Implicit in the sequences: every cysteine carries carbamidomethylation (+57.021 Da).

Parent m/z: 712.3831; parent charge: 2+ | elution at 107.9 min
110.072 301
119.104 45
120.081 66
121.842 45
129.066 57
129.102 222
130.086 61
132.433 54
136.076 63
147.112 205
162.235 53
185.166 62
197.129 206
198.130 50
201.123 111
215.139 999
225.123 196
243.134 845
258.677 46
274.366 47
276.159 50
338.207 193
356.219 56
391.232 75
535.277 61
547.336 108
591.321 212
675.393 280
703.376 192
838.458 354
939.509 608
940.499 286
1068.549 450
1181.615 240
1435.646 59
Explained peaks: 147.11 is y1, 391.23 is y3, 547.34 is y4, 675.39 is y5, 838.46 is y6, 939.51 is y7, 1068.55 is y8, 591.32 is y9²⁺, 243.13 is b2, 356.22 is b3, 129.10 is y1-H2O, 130.09 is y1-NH3, 225.12 is b2-H2O, 215.14 is a2, 703.38 is p-H2O²⁺, 120.08 is imm F, 136.08 is imm Y
Proposed peptide: ELLETYQRPFK
How sure: 99%
PTMs: none
Monoisotopic mass: 1422.7507 Da
Cleavages seen: 8 of 10
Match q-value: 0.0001
From protein: Uncharacterized protein HP_0495 (HP_0495, O25237)
Position in protein: 32-42
Taxon: Helicobacter pylori
Measured neutral mass: 1422.752 Da

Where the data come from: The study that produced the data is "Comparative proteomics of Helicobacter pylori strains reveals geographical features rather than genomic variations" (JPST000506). The proteins were cleaved with trypsin.